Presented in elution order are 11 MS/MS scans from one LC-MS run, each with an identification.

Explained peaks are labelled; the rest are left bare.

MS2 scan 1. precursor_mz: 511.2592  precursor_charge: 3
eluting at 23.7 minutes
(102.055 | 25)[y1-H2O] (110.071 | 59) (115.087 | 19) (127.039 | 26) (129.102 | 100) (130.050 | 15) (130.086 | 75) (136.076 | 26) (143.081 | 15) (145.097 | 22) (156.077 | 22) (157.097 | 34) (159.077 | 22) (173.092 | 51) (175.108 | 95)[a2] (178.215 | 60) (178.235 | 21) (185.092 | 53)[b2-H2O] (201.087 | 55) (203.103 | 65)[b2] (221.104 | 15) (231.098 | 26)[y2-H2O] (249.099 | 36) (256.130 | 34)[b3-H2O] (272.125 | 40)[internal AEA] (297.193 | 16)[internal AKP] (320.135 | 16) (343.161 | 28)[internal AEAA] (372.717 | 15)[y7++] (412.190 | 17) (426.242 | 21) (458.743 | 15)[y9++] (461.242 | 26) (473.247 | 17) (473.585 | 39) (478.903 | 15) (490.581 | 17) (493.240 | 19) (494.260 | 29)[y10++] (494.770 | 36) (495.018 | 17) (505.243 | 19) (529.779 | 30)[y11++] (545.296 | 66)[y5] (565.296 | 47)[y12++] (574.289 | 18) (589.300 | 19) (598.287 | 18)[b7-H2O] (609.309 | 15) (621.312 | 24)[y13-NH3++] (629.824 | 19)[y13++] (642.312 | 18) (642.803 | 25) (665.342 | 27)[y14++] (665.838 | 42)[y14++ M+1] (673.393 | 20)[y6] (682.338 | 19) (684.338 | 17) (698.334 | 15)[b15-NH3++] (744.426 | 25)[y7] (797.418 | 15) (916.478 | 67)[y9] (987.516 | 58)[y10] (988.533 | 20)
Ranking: {"TTAEAAAGDAKPAKET": 0.99}

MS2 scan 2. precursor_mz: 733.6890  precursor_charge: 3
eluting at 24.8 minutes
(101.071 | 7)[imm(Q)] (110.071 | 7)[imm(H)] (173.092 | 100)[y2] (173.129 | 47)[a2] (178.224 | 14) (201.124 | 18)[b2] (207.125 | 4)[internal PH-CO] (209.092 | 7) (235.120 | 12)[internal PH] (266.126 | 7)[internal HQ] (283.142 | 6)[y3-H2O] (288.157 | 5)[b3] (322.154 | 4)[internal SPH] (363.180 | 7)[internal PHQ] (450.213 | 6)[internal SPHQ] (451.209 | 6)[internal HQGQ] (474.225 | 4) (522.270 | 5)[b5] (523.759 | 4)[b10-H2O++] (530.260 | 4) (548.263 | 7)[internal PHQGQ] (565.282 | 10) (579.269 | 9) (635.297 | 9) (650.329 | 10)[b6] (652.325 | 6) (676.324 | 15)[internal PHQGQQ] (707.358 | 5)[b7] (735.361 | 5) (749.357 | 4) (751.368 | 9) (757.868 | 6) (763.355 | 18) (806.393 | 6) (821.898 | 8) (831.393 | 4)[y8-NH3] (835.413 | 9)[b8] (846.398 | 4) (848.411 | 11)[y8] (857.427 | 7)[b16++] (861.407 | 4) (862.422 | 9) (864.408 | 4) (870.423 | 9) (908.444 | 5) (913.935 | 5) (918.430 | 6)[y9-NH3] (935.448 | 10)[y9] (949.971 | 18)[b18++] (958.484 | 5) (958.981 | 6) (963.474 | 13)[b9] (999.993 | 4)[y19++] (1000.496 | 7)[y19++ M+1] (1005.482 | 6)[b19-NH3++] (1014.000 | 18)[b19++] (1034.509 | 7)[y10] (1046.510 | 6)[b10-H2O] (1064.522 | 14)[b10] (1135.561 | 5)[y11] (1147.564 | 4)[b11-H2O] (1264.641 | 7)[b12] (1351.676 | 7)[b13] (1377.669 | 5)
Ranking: {"TVSPHQGQQTTVSPHQGQQPG": 0.99}

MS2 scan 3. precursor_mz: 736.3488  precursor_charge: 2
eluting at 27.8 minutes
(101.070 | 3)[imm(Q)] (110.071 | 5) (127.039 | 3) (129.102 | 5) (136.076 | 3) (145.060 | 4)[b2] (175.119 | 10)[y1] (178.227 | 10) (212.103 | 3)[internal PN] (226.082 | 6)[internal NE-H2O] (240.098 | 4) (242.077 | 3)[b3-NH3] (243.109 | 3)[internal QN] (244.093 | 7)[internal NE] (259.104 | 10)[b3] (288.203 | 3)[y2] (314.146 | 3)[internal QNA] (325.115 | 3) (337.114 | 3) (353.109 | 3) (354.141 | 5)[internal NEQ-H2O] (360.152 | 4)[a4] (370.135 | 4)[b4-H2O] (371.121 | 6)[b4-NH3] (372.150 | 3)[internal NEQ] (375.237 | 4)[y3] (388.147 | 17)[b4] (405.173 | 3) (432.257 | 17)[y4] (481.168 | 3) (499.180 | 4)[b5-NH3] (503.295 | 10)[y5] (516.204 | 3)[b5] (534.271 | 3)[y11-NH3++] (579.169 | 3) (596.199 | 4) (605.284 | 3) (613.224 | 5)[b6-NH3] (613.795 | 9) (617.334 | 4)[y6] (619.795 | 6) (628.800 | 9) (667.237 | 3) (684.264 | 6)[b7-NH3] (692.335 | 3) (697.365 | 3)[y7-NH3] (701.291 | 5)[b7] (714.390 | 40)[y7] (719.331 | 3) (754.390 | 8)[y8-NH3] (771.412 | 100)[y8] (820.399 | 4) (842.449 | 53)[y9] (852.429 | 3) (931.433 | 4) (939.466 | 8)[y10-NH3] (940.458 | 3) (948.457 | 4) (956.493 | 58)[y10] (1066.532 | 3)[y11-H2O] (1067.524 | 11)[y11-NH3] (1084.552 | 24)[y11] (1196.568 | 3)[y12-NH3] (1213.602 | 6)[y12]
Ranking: {"SGNEQNAGPNAGSLR": 0.99}

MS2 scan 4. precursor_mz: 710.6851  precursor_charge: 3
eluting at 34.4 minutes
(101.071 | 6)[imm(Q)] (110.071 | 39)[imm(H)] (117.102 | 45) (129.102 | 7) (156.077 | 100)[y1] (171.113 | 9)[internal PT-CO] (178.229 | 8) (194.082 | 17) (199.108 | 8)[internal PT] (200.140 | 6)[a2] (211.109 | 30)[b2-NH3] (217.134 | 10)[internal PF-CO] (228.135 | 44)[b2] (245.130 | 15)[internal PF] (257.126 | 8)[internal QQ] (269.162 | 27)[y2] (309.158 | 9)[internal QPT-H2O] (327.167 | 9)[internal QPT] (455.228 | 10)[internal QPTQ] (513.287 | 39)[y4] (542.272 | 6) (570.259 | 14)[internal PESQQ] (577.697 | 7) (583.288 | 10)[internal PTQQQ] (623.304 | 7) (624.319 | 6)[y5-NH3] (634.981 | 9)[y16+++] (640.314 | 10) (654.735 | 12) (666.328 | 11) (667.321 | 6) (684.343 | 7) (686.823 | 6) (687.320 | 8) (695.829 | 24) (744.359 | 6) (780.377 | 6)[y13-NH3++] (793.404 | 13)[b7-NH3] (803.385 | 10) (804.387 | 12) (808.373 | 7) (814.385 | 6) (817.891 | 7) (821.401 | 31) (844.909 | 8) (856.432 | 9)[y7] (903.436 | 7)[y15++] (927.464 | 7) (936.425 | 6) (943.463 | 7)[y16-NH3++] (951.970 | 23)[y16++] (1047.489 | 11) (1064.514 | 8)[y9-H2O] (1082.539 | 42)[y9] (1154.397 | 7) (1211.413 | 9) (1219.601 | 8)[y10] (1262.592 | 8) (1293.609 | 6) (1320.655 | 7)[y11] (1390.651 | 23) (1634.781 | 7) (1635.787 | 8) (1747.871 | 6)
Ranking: {"VQPTQQQTHPESQQPFIH": 0.99}

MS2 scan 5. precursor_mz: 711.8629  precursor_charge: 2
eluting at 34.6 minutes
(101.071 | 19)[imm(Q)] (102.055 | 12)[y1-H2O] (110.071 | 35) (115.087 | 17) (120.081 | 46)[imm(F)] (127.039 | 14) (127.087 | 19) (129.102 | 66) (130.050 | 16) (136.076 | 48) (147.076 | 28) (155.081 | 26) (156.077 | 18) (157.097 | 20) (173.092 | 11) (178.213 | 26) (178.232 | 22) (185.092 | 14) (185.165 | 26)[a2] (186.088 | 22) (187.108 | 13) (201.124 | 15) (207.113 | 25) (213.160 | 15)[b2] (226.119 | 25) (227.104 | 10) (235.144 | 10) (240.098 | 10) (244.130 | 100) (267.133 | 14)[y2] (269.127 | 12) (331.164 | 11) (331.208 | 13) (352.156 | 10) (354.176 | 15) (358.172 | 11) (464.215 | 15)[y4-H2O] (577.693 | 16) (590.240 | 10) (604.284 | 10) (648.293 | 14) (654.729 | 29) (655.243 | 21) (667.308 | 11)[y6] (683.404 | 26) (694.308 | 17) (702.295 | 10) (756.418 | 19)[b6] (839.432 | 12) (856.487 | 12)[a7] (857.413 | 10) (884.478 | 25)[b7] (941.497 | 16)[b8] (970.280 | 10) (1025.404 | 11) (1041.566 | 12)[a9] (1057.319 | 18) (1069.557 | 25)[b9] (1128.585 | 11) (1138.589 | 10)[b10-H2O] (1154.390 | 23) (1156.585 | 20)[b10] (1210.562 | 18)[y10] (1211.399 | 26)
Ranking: {"VIMRQQQGQSFT": 0.99}

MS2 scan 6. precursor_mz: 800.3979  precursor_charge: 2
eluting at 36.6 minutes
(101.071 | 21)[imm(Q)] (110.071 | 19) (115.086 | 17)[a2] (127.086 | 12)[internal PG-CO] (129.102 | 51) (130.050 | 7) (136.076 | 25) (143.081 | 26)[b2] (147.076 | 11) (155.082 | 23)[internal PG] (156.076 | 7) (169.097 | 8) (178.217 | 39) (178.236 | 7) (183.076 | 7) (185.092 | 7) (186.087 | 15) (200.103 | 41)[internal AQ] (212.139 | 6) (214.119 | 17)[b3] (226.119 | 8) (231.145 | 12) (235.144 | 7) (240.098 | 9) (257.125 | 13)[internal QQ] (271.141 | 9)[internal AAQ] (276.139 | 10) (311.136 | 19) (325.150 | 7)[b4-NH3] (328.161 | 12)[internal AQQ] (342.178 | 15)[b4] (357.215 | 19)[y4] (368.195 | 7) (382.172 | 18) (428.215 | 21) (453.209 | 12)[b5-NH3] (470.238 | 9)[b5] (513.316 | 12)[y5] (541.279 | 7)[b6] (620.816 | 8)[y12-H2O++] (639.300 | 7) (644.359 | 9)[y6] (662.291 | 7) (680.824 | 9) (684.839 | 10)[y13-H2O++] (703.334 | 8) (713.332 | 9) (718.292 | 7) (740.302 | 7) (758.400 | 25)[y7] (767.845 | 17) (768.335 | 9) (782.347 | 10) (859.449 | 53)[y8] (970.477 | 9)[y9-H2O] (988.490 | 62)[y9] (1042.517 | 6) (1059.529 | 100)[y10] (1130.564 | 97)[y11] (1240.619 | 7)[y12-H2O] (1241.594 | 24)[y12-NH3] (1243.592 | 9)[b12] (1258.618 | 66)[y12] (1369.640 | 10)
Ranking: {"AAAQQAAETNMRPGLA": 0.99}

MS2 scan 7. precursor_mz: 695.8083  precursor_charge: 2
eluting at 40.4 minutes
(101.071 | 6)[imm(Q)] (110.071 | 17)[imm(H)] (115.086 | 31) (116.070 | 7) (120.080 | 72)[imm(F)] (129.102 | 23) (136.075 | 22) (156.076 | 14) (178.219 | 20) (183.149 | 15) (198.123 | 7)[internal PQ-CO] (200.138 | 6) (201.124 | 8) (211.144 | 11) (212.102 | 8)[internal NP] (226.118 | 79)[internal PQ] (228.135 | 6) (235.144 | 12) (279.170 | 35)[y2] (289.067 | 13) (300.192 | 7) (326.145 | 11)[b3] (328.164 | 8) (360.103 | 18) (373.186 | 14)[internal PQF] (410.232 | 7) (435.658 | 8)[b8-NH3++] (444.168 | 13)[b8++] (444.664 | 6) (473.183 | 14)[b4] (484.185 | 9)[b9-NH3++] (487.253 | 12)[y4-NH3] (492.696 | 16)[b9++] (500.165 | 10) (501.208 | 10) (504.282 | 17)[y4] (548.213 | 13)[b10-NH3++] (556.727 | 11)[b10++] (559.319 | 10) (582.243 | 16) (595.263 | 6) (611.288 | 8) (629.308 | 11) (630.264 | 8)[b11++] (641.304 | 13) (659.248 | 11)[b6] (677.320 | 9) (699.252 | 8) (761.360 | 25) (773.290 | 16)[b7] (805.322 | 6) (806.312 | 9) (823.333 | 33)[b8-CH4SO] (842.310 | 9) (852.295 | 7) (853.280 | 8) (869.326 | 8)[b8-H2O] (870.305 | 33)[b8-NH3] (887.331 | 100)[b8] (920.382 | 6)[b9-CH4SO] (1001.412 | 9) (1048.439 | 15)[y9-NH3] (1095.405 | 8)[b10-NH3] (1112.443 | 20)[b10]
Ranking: {"STHM(ox)GENNPQFL": 0.99}

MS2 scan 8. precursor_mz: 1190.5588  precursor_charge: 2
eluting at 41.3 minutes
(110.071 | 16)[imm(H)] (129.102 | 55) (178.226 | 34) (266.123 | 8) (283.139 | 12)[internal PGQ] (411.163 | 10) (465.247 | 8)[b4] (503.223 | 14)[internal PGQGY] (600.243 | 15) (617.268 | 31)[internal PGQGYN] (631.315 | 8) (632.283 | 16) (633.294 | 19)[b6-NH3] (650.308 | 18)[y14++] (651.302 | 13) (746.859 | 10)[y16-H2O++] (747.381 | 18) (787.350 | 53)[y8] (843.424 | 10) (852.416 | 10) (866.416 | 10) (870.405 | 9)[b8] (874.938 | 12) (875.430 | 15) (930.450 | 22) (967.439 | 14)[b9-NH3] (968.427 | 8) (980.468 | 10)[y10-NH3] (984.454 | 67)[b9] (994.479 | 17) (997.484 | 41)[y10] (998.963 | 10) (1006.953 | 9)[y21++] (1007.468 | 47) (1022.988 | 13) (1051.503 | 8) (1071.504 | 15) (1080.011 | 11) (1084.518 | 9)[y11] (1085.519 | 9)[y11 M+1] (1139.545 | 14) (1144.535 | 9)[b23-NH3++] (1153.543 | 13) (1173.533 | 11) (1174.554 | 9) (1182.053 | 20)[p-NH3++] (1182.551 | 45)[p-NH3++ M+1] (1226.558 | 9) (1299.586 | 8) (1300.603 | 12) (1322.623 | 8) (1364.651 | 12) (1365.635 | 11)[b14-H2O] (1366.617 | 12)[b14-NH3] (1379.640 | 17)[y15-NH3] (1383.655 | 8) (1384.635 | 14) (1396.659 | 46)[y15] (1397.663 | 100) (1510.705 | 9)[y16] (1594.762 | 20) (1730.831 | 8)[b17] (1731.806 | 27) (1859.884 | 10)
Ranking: {"(pyro)-QQKPGQGYNPGGTSPLHQQGGGFG": 0.90}

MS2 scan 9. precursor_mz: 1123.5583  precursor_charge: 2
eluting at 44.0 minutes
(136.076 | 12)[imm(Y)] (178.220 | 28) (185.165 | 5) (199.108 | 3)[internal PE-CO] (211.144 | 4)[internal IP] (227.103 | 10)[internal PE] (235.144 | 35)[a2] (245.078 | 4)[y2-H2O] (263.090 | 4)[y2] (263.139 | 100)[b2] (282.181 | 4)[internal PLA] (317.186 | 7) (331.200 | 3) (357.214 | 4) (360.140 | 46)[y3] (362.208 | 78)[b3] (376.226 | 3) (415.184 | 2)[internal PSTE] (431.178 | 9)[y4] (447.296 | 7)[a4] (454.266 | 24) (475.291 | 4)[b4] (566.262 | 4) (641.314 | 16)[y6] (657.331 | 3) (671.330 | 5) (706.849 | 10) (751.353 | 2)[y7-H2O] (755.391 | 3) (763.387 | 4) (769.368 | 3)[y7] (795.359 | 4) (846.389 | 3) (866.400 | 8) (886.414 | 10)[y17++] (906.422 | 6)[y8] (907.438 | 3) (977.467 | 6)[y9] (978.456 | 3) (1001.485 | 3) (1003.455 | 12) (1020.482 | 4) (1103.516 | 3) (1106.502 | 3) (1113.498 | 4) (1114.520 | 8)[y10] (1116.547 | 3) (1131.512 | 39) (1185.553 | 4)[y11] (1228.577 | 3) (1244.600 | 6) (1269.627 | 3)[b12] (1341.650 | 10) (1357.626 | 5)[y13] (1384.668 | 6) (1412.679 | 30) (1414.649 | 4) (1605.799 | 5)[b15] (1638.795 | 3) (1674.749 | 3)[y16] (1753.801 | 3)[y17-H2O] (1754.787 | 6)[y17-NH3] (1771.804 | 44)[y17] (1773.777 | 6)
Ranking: {"YVVIPSTETAAHAHQPLAPED": 0.99}

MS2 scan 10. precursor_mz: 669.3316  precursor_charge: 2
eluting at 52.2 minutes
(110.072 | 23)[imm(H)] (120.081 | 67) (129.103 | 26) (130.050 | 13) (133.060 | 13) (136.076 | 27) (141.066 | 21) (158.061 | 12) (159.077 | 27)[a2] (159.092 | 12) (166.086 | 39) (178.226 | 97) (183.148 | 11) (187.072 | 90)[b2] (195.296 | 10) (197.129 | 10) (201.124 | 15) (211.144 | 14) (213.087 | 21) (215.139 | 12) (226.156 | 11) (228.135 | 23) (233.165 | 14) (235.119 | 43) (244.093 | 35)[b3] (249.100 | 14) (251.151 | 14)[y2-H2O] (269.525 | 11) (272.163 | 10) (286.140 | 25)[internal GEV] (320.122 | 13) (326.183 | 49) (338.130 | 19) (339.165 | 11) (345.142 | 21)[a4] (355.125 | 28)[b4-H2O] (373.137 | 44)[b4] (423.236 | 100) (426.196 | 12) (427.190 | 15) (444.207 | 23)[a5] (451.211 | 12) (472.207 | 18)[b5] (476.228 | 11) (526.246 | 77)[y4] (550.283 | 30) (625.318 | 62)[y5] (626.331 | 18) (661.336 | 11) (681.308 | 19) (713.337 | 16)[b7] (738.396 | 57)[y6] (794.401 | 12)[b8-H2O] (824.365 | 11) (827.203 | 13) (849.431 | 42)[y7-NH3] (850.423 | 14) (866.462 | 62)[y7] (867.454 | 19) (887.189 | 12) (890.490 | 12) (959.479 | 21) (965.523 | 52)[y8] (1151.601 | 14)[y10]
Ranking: {"GEGEVQIVC(cam)PHL": 0.99}

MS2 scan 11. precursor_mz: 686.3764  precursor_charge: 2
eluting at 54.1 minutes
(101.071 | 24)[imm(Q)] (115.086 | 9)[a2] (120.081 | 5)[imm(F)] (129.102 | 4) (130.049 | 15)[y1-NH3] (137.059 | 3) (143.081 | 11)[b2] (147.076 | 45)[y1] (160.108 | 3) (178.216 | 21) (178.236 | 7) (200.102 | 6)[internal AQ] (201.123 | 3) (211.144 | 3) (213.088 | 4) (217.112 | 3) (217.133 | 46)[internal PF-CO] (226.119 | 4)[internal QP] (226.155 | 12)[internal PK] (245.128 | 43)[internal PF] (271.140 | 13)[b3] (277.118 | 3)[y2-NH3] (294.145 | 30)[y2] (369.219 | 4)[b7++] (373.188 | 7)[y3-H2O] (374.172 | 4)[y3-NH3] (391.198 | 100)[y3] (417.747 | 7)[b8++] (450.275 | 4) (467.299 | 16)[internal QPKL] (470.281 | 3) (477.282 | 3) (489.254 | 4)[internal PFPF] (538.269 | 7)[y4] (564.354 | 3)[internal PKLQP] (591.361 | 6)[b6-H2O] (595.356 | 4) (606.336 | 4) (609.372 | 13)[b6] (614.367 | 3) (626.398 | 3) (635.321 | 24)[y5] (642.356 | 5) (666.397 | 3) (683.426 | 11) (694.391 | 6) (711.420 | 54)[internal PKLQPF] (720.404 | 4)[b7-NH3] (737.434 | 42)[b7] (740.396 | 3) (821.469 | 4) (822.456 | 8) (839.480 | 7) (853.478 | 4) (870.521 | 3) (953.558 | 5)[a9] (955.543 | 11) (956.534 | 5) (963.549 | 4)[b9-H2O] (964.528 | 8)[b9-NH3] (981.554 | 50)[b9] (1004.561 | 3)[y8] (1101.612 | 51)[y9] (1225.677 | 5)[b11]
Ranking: {"AAQPKLQPFPFQ": 0.99}

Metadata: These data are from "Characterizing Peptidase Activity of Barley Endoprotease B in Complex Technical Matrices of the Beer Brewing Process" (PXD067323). The study's record names Hordeum vulgare subsp. vulgare and Komagataella phaffii. Barley, malt, wort and beer extracts buffer-exchanged (10 kDa), incubated with r-HvEPB or water (42 °C, 24 h), heat-inactivated; <10 kDa peptidome permeate collected, dried; LC-MS/MS on Orbitrap Fusion Lumos. Proteolytic digestion was not part of the sample preparation. Instrument: Orbitrap Fusion Lumos; fragmentation: HCD.